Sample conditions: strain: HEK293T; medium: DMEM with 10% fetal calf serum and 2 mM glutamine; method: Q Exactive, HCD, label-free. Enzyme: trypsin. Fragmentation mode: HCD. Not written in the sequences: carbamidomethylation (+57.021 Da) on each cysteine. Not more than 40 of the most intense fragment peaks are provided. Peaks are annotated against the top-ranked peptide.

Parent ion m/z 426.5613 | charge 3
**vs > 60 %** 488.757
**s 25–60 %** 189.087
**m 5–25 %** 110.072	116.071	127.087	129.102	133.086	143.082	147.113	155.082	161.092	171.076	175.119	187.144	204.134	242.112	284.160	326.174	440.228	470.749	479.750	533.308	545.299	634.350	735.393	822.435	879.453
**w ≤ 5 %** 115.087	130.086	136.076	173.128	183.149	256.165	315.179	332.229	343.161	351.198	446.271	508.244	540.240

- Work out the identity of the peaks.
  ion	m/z
int(PG-CO)	127.09
y1-H2O	129.10
y1-NH3	130.09
y1	147.11
int(PG)	155.08
a2	161.09
b2-H2O	171.08
b2	189.09
y2	204.13
int(PGS)	242.11
b3-H2O	284.16
y10(3+)	326.17
y3	332.23
int(PGST)	343.16
y9(2+)	440.23
y4	446.27
y10-H2O(2+)	479.75
y10(2+)	488.76
y5	533.31
y11(2+)	545.30
y6	634.35
y7	735.39
y8	822.44
y9	879.45

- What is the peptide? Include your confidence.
  STLPGSTTSNKGK [0.99]